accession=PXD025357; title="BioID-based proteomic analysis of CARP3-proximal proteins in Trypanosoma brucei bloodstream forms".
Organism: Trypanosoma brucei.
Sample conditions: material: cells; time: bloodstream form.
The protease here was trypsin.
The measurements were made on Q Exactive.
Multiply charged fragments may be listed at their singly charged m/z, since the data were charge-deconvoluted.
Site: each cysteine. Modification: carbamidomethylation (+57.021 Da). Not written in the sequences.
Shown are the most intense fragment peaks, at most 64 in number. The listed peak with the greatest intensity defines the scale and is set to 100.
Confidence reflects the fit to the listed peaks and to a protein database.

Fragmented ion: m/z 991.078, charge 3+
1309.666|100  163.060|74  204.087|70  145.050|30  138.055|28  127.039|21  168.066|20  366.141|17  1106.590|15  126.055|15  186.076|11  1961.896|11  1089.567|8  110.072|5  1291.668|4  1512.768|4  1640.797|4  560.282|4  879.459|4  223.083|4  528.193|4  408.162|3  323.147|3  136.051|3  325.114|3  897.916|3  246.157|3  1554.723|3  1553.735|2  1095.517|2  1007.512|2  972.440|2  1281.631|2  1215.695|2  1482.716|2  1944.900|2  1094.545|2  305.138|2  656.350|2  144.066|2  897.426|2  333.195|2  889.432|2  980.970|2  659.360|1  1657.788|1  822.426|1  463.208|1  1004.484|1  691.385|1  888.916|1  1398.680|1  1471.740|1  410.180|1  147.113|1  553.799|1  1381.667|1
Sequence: IN(+1864.63)TSSGTIWK
Probability: 90%
Could also be: -
Formula: C119H195N15O71
Monoisotopic mass: 2970.2109 Da
Matched intensity: 54%
Residues whose order the peaks leave open: I1-N2, T3-S4, S5-I8
Annotation:
1309.666|100 [Y1]  163.060|74 [none]  204.087|70 [ox HexNAc]  145.050|30 [none]  138.055|28 [ox HexNAc fragment]  127.039|21 [none]  168.066|20 [ox HexNAc-2H2O]  366.141|17 [ox HexHexNAc]  1106.590|15 [Y0]  126.055|15 [none]  186.076|11 [ox HexNAc-H2O]  1961.896|11 [none]  1089.567|8 [none]  110.072|5 [none]  1291.668|4 [none]  1512.768|4 [Y2]  1640.797|4 [none]  560.282|4 [none]  879.459|4 [y8]  223.083|4 [none]  528.193|4 [ox Hex2HexNAc]  408.162|3 [none]  323.147|3 [none]  136.051|3 [none]  325.114|3 [none]  897.916|3 [none]  246.157|3 [none]  1554.723|3 [none]  1553.735|2 [none]  1095.517|2 [none]  1007.512|2 [none]  972.440|2 [none]  1281.631|2 [none]  1215.695|2 [none]  1482.716|2 [none]  1944.900|2 [none]  1094.545|2 [none]  305.138|2 [none]  656.350|2 [none]  144.066|2 [ox HexNAc fragment]  897.426|2 [none]  333.195|2 [y2]  889.432|2 [none]  980.970|2 [none]  659.360|1 [none]  1657.788|1 [none]  822.426|1 [none]  463.208|1 [none]  1004.484|1 [none]  691.385|1 [y6]  888.916|1 [none]  1398.680|1 [none]  1471.740|1 [none]  410.180|1 [none]  147.113|1 [y1]  553.799|1 [Y0^2+]  1381.667|1 [none]